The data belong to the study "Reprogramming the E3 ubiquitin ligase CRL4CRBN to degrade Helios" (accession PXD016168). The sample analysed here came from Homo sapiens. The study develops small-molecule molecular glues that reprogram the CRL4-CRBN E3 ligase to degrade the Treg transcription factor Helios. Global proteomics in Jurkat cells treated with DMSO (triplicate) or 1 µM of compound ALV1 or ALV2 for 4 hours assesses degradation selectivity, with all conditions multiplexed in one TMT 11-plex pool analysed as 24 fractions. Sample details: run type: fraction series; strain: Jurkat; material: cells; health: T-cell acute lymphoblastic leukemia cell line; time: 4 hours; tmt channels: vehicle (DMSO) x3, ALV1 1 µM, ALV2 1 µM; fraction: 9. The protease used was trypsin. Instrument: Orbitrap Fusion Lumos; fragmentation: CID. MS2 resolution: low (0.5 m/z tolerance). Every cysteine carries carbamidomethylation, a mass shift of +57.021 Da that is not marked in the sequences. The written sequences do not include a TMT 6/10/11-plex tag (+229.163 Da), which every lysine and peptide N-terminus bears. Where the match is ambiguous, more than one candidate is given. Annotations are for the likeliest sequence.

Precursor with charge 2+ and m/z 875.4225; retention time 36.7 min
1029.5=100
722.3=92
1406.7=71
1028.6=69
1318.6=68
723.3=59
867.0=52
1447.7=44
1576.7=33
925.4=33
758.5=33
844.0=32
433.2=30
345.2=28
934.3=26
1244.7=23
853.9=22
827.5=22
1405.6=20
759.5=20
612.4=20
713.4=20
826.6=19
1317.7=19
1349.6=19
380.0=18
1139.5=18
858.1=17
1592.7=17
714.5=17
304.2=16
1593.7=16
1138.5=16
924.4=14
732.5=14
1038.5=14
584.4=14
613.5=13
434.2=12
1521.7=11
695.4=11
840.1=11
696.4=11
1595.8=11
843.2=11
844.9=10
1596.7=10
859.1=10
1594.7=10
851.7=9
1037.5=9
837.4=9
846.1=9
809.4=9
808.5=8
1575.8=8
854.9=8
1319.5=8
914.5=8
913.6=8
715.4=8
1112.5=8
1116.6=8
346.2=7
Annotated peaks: {"y2 +ER": 304.2, "y3 +E": 433.2, "y6 +SSD": 722.3, "y7 +D": 837.4, "y8 +S": 924.4, "y9 +I": 1037.5, "y10 +T": 1138.5, "y13 +GPI": 1405.6, "b1 +D": 345.2, "b4 +GPI": 612.4, "b5 +T": 713.4, "b6 +I": 826.6, "b7 +S": 913.6, "b8 +D": 1028.6, "b11 +SSD": 1317.7, "b13 +EE": 1575.8, "b5-H2O": 695.4, "b6-H2O": 808.5, "a4": 584.4, "y3 isotope": 434.2}
Proposed sequence: DGPITISDSSDEER (0.99)
PTMs: only the fixed ones | Precursor mass error: +2.1 ppm | Bond coverage: 9 of 13 | Protein's organism: Homo sapiens | Residues whose order the peaks leave open: G2-I4, S9-D11